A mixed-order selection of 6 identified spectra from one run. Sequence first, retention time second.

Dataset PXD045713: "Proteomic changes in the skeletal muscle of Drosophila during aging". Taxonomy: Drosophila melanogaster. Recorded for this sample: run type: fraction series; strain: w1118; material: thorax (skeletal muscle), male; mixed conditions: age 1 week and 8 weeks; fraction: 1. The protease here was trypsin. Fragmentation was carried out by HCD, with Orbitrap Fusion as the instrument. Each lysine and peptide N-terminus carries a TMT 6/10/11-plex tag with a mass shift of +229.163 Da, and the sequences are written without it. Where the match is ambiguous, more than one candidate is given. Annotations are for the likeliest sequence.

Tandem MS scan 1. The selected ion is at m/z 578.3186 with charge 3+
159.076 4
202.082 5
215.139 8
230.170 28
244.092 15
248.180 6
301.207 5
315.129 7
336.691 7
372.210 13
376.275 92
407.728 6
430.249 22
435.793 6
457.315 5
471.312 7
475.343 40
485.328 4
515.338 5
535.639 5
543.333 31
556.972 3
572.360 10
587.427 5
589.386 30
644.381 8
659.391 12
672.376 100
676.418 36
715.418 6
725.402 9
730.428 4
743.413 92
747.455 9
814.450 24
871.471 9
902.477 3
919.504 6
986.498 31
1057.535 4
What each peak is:
376.28	y1
475.34	y2
589.39	y3
676.42	y4
747.46	y5
919.50	y7
301.21	b1
430.25	b2
543.33	b3
672.38	b4
743.41	b5
814.45	b6
871.47	b7
986.50	b8
1057.54	b9
572.36	y3-NH3
659.39	y4-NH3
730.43	y5-NH3
902.48	y7-NH3
725.40	b5-H2O
515.34	a3
644.38	a4
715.42	a5
159.08	internal AS
202.08	internal SN
244.09	internal AGD
315.13	internal AAGD
230.17	tag ion
Match: AELEAAGDASNVK
Confidence: very high, 99%
Eluted at 44.8 min

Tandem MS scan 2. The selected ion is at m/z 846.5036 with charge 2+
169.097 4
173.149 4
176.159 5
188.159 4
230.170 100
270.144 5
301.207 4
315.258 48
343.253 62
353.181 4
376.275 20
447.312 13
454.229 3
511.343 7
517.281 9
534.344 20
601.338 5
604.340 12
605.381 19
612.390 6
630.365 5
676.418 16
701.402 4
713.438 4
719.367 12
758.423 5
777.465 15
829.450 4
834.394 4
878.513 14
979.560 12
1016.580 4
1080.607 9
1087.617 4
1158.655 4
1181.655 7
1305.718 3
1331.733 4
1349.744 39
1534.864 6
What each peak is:
376.28	y1
447.31	y2
534.34	y3
605.38	y4
676.42	y5
777.47	y6
878.51	y7
979.56	y8
1080.61	y9
1181.66	y10
1349.74	y12
343.25	b1
511.34	b3
612.39	b4
713.44	b5
1016.58	b8
1087.62	b9
1158.66	b10
1331.73	y12-H2O
315.26	a1
169.10	internal PA
270.14	internal PAT
230.17	tag ion
Match: LPATTTTTAASAK
Confidence: very high, 99%
Eluted at 47.1 min

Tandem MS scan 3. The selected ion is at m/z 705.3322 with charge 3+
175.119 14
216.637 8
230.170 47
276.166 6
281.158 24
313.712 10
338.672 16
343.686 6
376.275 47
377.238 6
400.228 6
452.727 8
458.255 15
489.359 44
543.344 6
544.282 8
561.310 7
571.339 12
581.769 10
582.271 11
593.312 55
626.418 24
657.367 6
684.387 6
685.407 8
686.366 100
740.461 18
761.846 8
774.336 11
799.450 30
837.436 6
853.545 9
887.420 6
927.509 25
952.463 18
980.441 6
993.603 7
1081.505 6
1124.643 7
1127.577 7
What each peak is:
175.12	y1
276.17	y2
216.64	y3²⁺
561.31	y4
281.16	y4²⁺
338.67	y5²⁺
452.73	y7²⁺
581.77	y9²⁺
377.24	b1
593.31	b3
837.44	b5
952.46	b6
1081.51	b7
544.28	y4-NH3
774.34	y6-NH3
887.42	y7-NH3
230.17	tag ion
582.27	y9²⁺ 13C
Match: FTDIMDEEIDDERTR
Confidence: very high, 99%
Another precursor seems to contribute: GGNIDIQMGM[Oxidation]LNHLK/3 at m/z 705.72, with y1 376.28, b3 458.26, y2 489.36, b4 571.34, y3 626.42, b5 686.37, y4 740.46, b6 799.45, y5 853.55, b7 927.51
Eluted at 73.8 min

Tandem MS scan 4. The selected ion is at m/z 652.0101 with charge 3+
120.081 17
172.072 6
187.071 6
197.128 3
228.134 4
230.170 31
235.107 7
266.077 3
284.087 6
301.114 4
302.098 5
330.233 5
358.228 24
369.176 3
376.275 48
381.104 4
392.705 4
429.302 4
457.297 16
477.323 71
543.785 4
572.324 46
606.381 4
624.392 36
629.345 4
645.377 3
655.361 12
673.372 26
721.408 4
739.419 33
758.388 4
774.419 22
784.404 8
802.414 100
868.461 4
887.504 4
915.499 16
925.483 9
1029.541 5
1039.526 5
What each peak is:
376.28	y1
477.32	y2
624.39	y3
739.42	y4
868.46	y5
925.48	y6
1039.53	y7
358.23	b1
457.30	b2
572.32	b3
673.37	b4
802.41	b5
915.50	b6
1029.54	b7
606.38	y3-H2O
721.41	y4-H2O
655.36	b4-H2O
784.40	b5-H2O
330.23	a1
429.30	a2
645.38	a4
774.42	a5
887.50	a6
172.07	internal NG
187.07	internal GE
228.13	internal IN
284.09	internal GED-H2O
301.11	internal NGE
302.10	internal GED
120.08	imm(F)
230.17	tag ion
Match: QVDTEINGEDFTK
Confidence: very high, 99%
Eluted at 59.1 min

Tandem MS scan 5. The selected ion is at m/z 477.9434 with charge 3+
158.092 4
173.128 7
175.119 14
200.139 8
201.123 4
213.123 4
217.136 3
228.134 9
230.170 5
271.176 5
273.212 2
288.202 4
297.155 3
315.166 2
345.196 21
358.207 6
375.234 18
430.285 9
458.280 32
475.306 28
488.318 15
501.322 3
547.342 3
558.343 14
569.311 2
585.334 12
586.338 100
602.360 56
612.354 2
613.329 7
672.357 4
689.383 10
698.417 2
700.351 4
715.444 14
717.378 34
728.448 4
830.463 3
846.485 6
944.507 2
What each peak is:
175.12	y1
288.20	y2
375.23	y3
488.32	y4
602.36	y5
715.44	y6
846.49	y7
345.20	b1
458.28	b2
586.34	b3
717.38	b4
830.46	b5
944.51	b6
158.09	y1-NH3
271.18	y2-NH3
358.21	y3-NH3
585.33	y5-NH3
698.42	y6-NH3
569.31	b3-NH3
700.35	b4-NH3
430.29	a2
558.34	a3
689.38	a4
173.13	internal IS-CO
200.14	internal IN-CO
201.12	internal IS
228.13	internal IN
297.16	internal NIS-H2O
315.17	internal NIS
230.17	tag ion
Match: DLQMINISLR
Confidence: very high, 99%
Eluted at 96.2 min

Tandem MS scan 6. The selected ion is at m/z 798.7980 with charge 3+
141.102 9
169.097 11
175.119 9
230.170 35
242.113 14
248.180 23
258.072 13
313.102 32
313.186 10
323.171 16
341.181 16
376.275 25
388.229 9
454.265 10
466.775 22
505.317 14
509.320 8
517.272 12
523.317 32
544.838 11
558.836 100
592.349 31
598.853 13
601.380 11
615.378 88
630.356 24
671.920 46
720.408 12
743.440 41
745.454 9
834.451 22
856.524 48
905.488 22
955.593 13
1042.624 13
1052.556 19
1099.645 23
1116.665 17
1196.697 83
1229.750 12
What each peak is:
376.28	y1
505.32	y2
592.35	y3
720.41	y4
834.45	y5
905.49	y6
1052.56	y7
466.78	b4²⁺
523.32	b5²⁺
1116.67	b6
558.84	b6²⁺
1229.75	b7
615.38	b7²⁺
671.92	b8²⁺
745.45	b9²⁺
1099.65	b6-NH3
230.17	tag ion
Match: DKTELALLFANQSEK
Confidence: very high, 99%
Eluted at 102.2 min